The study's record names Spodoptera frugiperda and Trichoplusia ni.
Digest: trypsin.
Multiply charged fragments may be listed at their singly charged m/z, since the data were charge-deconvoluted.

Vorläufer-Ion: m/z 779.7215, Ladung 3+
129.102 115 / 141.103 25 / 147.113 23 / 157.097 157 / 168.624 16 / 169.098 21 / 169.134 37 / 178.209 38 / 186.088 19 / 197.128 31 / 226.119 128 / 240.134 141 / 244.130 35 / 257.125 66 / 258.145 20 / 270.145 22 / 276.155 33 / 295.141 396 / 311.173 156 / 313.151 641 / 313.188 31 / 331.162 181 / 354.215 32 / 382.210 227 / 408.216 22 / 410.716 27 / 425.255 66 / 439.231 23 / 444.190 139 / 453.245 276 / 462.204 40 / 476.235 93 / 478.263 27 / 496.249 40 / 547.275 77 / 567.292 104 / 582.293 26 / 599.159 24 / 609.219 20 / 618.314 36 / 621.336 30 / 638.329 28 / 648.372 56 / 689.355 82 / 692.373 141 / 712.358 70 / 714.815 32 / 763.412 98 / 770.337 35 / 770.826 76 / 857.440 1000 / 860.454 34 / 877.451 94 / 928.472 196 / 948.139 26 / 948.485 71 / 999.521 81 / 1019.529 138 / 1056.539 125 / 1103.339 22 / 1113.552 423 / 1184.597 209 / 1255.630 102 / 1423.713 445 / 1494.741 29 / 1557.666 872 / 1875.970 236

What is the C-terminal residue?
K (lysine).

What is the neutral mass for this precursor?
A neutral mass of 2336.143 Da follows from (m/z − 1.00728) × 3.

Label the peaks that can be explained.
y(1) +K (147.113); y(2) +E (276.155); y(4) +AE (476.235); y(5) +A (547.275); y(6) +A (618.314); y(7) +A (689.355); y(9) +PA (857.440); y(10) +A (928.472); y(11) +A (999.521); y(12) +G (1056.539); y(13) +G (1113.552); y(14) +A (1184.597); y(15) +A (1255.630); y(17) +PA (1423.713); y(17)++ (712.358); y(18) +A (1494.741); y(23) (1875.970); b(1) +[Carbamyl]-L (157.097); b(2) +S (244.130); b(3) +S (331.162); b(4) +M (462.204); y(2)-H2O (258.145); b(2)-H2O (226.119); b(3)-H2O (313.151); b(4)-H2O (444.190); a(1) (129.102); internal AP-CO (141.103); internal AP (169.098); internal PV-CO (169.134); internal GGA (186.088); internal PV (197.128); internal AAP (240.134); internal GGAA (257.125); internal PVGG (311.173); internal PVGGA (382.210); internal PVGGAA (453.245)

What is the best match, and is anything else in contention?
[Carbamyl]-LSSMPVGGAAPAAAGGAAPAAAAAEEK
Confidence: fairly high

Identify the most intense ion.
The peak at m/z 857.440 comes from y(9), that is, the last 9 residues (PAAAAAEEK), charge 1+.

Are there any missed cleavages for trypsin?
No, none.

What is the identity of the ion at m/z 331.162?
m/z 331.162 is due to b(3), that is, the first 3 residues (LSS), charge 1+.

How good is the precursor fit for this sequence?
Since the calculated m/z is 779.7216, the error works out to -0.2 ppm.